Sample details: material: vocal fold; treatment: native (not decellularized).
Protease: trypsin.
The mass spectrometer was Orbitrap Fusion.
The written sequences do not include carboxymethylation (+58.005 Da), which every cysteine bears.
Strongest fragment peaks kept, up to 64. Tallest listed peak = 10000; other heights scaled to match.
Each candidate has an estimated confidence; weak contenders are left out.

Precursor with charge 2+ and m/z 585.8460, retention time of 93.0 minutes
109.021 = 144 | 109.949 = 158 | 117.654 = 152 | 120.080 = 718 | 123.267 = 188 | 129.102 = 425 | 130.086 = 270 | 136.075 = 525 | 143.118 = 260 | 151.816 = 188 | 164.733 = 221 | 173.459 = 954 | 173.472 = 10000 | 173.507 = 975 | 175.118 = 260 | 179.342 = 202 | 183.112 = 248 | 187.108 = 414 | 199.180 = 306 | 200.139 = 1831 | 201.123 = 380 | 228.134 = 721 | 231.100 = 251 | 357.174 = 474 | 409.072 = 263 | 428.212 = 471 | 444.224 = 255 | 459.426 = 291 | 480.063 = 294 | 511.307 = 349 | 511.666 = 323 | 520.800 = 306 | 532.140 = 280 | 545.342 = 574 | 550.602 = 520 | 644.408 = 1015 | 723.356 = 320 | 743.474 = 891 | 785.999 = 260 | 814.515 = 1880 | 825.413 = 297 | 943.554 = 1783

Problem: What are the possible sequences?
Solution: NLEAVVTGLVR
Certainty: very strong

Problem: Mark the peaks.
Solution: 175.118 -> y1, 200.139 -> a2, 228.134 -> b2, 357.174 -> b3, 428.212 -> b4, 545.342 -> y5, 644.408 -> y6, 743.474 -> y7, 814.515 -> y8, 943.554 -> y9

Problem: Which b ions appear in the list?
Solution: b2, b3 and b4.

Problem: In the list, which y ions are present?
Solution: y1, y5, y6, y7, y8 and y9.

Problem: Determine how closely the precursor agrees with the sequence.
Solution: A theoretical m/z of 585.8457 puts the error at +0.5 ppm.

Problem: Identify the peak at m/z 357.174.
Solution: Peak at m/z 357.174, assigned b3: the first 3 residues (NLE), charge 1+.